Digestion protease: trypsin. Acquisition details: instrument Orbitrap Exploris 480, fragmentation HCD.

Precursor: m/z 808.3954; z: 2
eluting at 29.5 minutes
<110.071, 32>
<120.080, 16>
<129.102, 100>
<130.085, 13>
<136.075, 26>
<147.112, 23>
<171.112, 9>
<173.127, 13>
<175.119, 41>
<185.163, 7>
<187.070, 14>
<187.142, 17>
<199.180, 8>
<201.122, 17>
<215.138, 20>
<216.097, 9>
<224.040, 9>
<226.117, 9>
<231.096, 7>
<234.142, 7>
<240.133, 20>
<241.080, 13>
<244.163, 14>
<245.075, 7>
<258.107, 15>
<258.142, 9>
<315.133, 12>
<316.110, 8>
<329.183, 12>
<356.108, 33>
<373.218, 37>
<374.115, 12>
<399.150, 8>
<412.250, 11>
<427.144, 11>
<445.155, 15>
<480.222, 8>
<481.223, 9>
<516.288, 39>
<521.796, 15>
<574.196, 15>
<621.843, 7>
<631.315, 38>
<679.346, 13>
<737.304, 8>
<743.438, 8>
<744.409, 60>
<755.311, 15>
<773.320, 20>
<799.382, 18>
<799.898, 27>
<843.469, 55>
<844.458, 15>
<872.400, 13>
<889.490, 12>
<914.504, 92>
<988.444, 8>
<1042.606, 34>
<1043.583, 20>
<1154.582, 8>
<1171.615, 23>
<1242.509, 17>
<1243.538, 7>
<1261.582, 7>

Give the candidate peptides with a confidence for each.
EEDAEKAVIDLNNR
Confidence in the match: high

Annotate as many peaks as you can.
171.112  int AV
175.119  y1
187.070  int DA
231.096  a2
241.080  b2-H2O
245.075  int ED
316.110  int EDA
329.183  int AEK
356.108  b3-H2O
374.115  b3
427.144  b4-H2O
445.155  b4
516.288  y4
521.796  y9++
574.196  b5
621.843  y11++
631.315  y5
679.346  y12++
744.409  y6
755.311  b7-H2O
773.320  b7
799.382  precursor-H2O++
799.898  precursor-NH3++
843.469  y7
872.400  b8
914.504  y8
1042.606  y9

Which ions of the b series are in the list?
b3, b4, b5, b7 and b8.

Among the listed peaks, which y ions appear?
y1, y4, y5, y6, y7, y8, y9, y11 and y12.

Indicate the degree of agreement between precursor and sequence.
Referenced to the computed m/z of 808.3997, the error is -5.4 ppm.

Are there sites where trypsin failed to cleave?
Yes; the enzyme missed 1, after K6.